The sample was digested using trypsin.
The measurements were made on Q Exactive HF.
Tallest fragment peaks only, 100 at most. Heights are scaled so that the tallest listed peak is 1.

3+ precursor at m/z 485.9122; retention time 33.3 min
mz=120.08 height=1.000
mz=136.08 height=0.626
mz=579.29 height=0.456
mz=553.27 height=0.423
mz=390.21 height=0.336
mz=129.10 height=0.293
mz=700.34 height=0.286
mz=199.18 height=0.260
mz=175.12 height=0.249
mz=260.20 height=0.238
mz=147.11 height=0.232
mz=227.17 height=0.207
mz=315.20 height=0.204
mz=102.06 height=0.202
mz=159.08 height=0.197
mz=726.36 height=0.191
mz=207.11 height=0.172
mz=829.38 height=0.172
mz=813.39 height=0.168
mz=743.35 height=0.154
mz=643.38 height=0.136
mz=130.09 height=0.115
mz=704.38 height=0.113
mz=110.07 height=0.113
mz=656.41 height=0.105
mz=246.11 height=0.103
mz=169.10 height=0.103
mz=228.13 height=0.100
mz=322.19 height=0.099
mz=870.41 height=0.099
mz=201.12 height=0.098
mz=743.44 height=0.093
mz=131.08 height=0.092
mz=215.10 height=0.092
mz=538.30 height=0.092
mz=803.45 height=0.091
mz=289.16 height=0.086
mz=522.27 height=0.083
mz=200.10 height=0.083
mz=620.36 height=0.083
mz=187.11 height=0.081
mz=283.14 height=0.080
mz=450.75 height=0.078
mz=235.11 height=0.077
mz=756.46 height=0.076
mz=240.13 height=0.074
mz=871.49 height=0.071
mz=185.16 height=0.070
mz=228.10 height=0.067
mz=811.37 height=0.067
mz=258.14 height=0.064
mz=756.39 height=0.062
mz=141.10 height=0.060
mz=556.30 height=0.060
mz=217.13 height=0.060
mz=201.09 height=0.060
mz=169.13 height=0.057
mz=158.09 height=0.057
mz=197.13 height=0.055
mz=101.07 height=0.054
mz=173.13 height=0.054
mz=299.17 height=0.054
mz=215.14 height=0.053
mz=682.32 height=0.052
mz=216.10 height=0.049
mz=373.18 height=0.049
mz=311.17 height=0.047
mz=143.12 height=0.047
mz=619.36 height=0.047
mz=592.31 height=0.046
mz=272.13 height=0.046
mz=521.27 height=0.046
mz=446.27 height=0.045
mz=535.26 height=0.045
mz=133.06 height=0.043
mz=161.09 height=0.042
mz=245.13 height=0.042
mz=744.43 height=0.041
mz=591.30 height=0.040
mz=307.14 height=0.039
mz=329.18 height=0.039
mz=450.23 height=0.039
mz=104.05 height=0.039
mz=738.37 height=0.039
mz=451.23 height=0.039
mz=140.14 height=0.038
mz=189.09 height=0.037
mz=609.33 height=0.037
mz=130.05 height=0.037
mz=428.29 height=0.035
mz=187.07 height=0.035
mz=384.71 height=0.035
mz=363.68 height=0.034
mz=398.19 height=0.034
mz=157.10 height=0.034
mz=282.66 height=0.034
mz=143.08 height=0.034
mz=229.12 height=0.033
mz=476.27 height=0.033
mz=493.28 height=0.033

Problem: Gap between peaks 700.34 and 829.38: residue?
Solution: The match is glutamate (E): gap 129.04, residue mass 129.04.

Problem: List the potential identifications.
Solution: EKINAAEFYTNR - 0.99

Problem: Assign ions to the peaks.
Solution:
102.06 a(1)
120.08 immonium F
136.08 immonium Y
158.09 y(1)-NH3
175.12 y(1)
240.13 b(2)-H2O
258.14 b(2)
272.13 y(2)-NH3
289.16 y(2)
299.17 int(INA)
373.18 y(3)-NH3
390.21 y(3)
535.26 y(4)-H2O
538.30 b(5)-H2O
553.27 y(4)
556.30 b(5)
609.33 b(6)-H2O
682.32 y(5)-H2O
700.34 y(5)
738.37 b(7)-H2O
756.39 b(7)
811.37 y(6)-H2O
829.38 y(6)

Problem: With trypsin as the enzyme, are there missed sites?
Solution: Total missed: 1 (after K2).

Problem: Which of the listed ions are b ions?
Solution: b2, b5 and b7.

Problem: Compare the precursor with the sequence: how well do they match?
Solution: The expected m/z is 485.9124, making the error -0.4 ppm.

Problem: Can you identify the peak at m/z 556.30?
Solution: The annotation at m/z 556.30 is b(5), which stands for the first 5 residues (EKINA), charge 1+.